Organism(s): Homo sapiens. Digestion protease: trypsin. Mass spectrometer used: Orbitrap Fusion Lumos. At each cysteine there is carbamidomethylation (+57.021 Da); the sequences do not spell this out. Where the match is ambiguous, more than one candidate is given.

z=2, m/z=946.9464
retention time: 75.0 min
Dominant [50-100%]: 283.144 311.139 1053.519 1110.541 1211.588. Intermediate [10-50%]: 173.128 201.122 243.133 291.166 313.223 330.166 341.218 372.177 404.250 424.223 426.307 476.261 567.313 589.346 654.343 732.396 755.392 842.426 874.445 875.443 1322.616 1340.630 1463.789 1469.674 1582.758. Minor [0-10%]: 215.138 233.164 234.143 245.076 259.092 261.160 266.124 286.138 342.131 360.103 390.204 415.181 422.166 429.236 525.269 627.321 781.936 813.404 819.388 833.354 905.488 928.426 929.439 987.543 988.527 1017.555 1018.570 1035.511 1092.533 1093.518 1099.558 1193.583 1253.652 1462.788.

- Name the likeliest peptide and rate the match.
  - YFLEETGPNSTSYLGSK (99%)

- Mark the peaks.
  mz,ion
215.138,int. LE-CO
233.164,int. FL-CO
234.143,y2
243.133,int. LE
259.092,int. EE
261.160,int. FL
283.144,a2
291.166,y3
311.139,b2
372.177,int. LEE
390.204,int. FLE
404.250,y4
424.223,b3
567.313,y5
654.343,y6
755.392,y7
842.426,y8
1035.511,y10-H2O
1053.519,y10
1092.533,y11-H2O
1093.518,y11-NH3
1110.541,y11
1193.583,y12-H2O
1211.588,y12
1322.616,y13-H2O
1340.630,y13
1469.674,y14
1582.758,y15
Further peaks fit a co-eluting peptide: TVEVPIHQLPASMNNLK/2 at m/z 946.01, with b2 201.122, b3 330.166, b4 429.236, y8 874.445, y13 1462.788